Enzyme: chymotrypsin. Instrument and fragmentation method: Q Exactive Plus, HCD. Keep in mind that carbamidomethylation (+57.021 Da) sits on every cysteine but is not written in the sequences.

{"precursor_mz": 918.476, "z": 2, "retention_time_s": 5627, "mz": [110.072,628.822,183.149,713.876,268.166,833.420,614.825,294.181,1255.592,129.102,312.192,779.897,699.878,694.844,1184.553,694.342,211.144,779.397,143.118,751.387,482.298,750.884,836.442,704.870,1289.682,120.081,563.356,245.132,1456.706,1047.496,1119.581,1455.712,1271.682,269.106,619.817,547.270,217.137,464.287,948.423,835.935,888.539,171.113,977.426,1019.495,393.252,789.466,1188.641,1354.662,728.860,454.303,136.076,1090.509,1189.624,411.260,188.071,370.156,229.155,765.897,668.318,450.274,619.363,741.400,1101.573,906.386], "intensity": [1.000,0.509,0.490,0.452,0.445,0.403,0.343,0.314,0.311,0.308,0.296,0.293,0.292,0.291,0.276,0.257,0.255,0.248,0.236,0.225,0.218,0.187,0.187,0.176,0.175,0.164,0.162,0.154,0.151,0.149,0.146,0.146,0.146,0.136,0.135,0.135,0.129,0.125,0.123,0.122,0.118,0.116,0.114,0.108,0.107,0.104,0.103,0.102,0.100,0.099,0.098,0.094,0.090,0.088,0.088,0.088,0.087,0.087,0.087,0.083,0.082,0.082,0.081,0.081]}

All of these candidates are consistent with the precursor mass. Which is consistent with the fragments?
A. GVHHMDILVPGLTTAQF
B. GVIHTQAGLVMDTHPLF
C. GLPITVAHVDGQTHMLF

GLPITVAHVDGQTHMLF, listed as C. Count of matched b and y ions: 1 for A, 2 for B and 18 for C.

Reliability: almost certain, 99%
Identified fragments: imm(H) = 110.072 | imm(F) = 120.081 | a2 = 143.118 | b2 = 171.113 | internal-LP-CO = 183.149 | internal-LP = 211.144 | internal-ML-CO = 217.137 | internal-ML = 245.132 | b3 = 268.166 | internal-HM = 269.106 | internal-PIT-H2O = 294.181 | internal-PIT = 312.192 | internal-THM = 370.156 | internal-PITV = 411.260 | a5 = 454.303 | b5-H2O = 464.287 | b5 = 482.298 | y4 = 547.270 | b6-H2O = 563.356 | b14-H2O++ = 704.870 | b14++ = 713.876 | b15++ = 779.397 | b15++ iso1 = 779.897 | b8 = 789.466 | y15++ = 833.420 | b16++ = 835.935 | b16++ iso1 = 836.442 | b9 = 888.539 | y8 = 948.423 | y9 = 1047.496 | y10 = 1184.553 | b12 = 1188.641 | y11 = 1255.592 | b13-H2O = 1271.682 | b13 = 1289.682 | y12 = 1354.662 | y13 = 1455.712 | y13 iso1 = 1456.706